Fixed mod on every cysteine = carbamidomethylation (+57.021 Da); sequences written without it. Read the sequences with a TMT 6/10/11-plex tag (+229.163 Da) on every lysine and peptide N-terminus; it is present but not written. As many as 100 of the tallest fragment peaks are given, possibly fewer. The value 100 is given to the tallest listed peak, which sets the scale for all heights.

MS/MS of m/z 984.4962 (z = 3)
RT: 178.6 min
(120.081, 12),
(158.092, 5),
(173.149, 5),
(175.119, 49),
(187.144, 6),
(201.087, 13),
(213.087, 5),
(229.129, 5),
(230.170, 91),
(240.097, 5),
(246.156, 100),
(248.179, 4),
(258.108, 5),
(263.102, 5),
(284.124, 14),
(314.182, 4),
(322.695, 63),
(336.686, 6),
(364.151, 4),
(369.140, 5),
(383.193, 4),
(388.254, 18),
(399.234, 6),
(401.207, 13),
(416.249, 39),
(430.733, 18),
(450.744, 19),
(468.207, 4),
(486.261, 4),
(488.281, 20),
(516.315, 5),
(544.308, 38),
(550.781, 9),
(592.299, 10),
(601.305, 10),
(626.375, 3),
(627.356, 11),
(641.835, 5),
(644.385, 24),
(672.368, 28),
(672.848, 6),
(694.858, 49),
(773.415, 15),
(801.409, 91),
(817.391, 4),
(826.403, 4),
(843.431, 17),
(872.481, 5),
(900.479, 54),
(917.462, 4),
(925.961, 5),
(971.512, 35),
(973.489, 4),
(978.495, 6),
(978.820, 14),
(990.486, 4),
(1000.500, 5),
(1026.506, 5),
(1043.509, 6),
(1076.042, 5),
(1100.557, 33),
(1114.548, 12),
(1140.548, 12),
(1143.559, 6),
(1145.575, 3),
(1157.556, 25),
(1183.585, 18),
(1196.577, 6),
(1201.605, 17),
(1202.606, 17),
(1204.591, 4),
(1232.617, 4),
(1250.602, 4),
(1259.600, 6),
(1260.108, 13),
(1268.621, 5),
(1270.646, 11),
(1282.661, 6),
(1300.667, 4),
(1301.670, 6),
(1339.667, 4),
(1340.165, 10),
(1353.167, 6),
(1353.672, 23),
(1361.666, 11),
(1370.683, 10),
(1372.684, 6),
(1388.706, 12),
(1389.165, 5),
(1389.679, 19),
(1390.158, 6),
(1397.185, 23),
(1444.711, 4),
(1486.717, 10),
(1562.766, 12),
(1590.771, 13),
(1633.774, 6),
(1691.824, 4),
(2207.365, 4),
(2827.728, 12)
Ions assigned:
175.12 → y1 +R
246.16 → y2 +A
488.28 → y4 +LE
644.39 → y5 +R
322.70 → y5^2+
430.73 → y7^2+ +TD
1388.71 → y12
694.86 → y12^2+
925.96 → y16^2+
990.49 → y17^2+ +E
416.25 → b1 +W
544.31 → b2 +Q
672.37 → b3 +Q
801.41 → b4 +E
900.48 → b5 +V
971.51 → b6 +A
1100.56 → b7 +E
1201.61 → b8 +T
1300.67 → b9 +V
1562.77 → b11 +FD
1353.17 → b21^2+
158.09 → y1-NH3
229.13 → y2-NH3
626.38 → y5-H2O
627.36 → y5-NH3
314.18 → y5-NH3^2+
843.43 → y7-NH3
1043.51 → y9-NH3
1157.56 → y10-NH3
1270.65 → y11-NH3
1486.72 → y13-NH3
1633.77 → y14-NH3
817.39 → y14-NH3^2+
1259.60 → y22-NH3^2+
1183.59 → b8-H2O
1282.66 → b9-H2O
388.25 → a1
516.32 → a2
773.42 → a4
872.48 → a5
978.50 → p-NH3^3+
201.09 → internal-AE
240.10 → internal-QE-H2O
258.11 → internal-QE
263.10 → internal-FD
364.15 → internal-FDT
399.23 → internal-RLE
120.08 → F immonium
230.17 → intact tag
1202.61 → b8 isotope
1260.11 → y22-NH3^2+ isotope
1301.67 → b9 isotope
1353.67 → b21^2+ isotope
Putative peptide: WQQEVAETVFDTINAETDRLEAR picked at isotope +1
Posterior probability: 90%
Close rivals: none close
Modified residues: only the fixed ones
Molecular formula: C125[13C]4H201N34[15N]O44
Protein match: Beta-adrenergic receptor kinase 1 (GRK2, P25098)
Protein positions: 517-539
Precursor neutral mass: 2950.467 Da (M+1 peak)

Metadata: organism=Homo sapiens. Recorded for this sample: material: lung tissue; clinical group: never-smoker lung adenocarcinoma without EGFR or ALK alteration; extract: tryptic peptides, high-pH reversed-phase fraction, global proteome; fraction: 6. Protease used: trypsin. Instrument: Q Exactive; fragmentation: HCD.